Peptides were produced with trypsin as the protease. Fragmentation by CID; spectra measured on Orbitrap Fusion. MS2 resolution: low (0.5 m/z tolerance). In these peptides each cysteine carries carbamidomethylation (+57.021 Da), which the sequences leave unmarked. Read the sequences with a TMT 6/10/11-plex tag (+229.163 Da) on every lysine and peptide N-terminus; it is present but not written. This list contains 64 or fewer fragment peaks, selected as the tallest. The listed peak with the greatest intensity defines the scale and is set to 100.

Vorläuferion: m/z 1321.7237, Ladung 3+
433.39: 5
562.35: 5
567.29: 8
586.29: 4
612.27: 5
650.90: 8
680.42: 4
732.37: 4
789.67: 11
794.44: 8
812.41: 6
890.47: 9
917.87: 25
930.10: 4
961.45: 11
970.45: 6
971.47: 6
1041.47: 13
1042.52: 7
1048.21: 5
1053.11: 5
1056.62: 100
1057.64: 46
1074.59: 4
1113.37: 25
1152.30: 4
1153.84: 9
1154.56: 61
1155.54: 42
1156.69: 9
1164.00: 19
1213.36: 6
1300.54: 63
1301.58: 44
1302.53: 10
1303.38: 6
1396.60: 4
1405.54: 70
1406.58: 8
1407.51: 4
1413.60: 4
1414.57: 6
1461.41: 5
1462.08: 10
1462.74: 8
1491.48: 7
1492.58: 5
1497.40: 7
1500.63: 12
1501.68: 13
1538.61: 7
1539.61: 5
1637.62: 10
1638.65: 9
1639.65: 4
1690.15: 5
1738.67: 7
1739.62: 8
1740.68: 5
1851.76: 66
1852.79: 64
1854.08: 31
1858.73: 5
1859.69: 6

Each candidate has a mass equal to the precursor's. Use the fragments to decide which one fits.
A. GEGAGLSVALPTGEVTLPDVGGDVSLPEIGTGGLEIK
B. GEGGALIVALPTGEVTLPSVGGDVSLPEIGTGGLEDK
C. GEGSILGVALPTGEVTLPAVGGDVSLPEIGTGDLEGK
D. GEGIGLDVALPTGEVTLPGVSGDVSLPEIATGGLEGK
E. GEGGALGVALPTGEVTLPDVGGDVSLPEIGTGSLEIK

Answer D: GEGIGLDVALPTGEVTLPGVSGDVSLPEIATGGLEGK. Matched b and y ion counts: 1 for A, 0 for B, 2 for C, 28 for D and 4 for E.

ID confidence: very high
Assignments: y2 at 433.39; y3 at 562.35; y5 at 732.37; y6 at 789.67; y7 at 890.47; y8 at 961.45; y9 at 1074.59; y11 at 1300.54; y11^2 at 650.90; y12 at 1413.60; y13 at 1500.63; y17 at 1858.73; y17^2 at 930.10; y20^2 at 1056.62; y21^2 at 1113.37; y22^2 at 1164.00; y23^2 at 1213.36; y27^2 at 1405.54; y28^2 at 1462.08; y29^2 at 1497.40; b4 at 586.29; b8 at 970.45; b9 at 1041.47; b10 at 1154.56; b14 at 1538.61; b15 at 1637.62; b16 at 1738.67; b17 at 1851.76; b20^2 at 1053.11; b29^2 at 1501.68; b9 M+1 at 1042.52; b10 M+1 at 1155.54; y11 M+1 at 1301.58; b14 M+1 at 1539.61; b15 M+1 at 1638.65; b16 M+1 at 1739.62; b17 M+1 at 1852.79; y17 M+1 at 1859.69